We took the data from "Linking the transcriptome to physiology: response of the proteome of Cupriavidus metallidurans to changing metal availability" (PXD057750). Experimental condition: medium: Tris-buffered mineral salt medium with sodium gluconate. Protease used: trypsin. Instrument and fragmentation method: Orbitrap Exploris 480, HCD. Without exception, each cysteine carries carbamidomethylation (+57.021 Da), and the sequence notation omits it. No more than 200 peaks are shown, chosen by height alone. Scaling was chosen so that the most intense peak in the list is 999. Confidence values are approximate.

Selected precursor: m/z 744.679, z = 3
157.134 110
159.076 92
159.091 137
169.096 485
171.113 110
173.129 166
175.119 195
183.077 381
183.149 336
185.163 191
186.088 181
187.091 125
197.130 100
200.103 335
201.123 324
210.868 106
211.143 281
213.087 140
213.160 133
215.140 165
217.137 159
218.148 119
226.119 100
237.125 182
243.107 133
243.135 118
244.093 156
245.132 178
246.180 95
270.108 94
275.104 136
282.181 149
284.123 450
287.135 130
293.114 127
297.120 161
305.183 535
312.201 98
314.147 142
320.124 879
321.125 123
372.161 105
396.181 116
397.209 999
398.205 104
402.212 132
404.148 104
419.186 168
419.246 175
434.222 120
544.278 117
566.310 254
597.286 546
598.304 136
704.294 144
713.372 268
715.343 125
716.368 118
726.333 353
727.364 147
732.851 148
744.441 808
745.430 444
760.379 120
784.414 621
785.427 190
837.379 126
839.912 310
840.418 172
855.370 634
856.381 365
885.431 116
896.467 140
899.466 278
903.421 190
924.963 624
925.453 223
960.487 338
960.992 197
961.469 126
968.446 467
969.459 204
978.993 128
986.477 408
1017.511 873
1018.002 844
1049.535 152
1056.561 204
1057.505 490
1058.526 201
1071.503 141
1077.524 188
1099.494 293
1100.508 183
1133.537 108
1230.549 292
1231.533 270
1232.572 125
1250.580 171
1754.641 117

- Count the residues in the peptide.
  21 amino acid residues.

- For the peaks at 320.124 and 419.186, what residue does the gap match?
  For a gap of 99.062, the match is valine (V), with residue mass 99.068.

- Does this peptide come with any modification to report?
  No.

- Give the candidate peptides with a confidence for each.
  DGFVLGEGAGVMMLEEYESAK (prob. 99%)

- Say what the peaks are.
  b3+ (320.12); y7+ (855.37); y5+ (597.29); y3+ (305.18); y8+ (968.45); y7+ isotope (856.38); y6+ (726.33); y2-NH3+ (201.12); y9+ (1099.49); y10+ (1230.55); b10+ (903.42); int. GAG (186.09); b4+ (419.19); int. GEG (244.09); b3+ isotope (321.13); y4+ (434.22); y2+ (218.15); b12+ (1133.54)

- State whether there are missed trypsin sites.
  None were missed.

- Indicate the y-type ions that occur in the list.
  y2, y3, y4, y5, y6, y7, y8, y9 and y10.

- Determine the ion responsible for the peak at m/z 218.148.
  m/z 218.148 is labelled y2+, which refers to the last 2 residues (AK), charge 1+.